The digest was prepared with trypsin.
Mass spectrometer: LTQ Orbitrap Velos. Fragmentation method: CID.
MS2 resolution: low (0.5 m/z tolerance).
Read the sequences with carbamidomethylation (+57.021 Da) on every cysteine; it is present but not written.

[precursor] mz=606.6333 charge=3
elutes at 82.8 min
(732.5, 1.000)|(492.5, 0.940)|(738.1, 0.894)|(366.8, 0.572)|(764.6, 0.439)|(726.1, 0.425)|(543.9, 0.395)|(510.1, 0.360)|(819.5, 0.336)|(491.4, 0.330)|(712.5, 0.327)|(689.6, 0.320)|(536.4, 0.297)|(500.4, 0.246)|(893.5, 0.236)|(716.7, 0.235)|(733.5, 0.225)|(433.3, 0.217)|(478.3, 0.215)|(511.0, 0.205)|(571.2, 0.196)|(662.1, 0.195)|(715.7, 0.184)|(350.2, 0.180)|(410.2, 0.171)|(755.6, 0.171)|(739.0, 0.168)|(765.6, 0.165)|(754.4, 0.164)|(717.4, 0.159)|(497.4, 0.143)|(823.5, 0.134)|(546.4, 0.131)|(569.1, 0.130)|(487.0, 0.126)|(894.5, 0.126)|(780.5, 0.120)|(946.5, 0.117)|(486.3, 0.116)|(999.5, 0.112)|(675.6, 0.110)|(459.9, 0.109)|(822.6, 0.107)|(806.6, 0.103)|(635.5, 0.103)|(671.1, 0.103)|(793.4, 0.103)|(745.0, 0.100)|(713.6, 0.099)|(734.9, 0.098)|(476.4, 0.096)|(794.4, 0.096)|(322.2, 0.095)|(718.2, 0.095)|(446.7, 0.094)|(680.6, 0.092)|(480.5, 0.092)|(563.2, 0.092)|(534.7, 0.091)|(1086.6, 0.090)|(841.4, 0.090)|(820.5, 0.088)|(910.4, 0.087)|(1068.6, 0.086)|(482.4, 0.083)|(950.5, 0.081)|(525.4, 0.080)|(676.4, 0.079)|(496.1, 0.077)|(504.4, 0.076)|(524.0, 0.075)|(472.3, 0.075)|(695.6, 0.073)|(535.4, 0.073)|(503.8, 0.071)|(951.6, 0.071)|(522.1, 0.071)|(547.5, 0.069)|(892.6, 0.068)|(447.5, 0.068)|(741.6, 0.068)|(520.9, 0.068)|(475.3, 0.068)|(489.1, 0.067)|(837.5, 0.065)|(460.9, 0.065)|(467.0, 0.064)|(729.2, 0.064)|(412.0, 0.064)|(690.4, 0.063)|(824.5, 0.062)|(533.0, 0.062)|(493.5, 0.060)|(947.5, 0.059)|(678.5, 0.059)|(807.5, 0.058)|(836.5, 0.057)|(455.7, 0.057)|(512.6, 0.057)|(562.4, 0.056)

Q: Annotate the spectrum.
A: 536.4 y4, 635.5 y5, 732.5 y6, 366.8 y6 2+, 819.5 y7, 410.2 y7 2+, 533.0 y10 2+, 671.1 y12 2+, 734.9 y13 2+, 350.2 b2, 478.3 b3, 754.4 b5, 841.4 b6, 999.5 b8, 500.4 b8 2+, 1086.6 b9, 543.9 b9 2+, 715.7 b12 2+, 836.5 b14 2+, 726.1 y13-H2O 2+, 455.7 b7-H2O 2+, 491.4 b8-H2O 2+, 322.2 a2, 733.5 y6 isotope, 820.5 y7 isotope

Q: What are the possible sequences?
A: YWQIYSSASPVFQNK
Confidence: 99%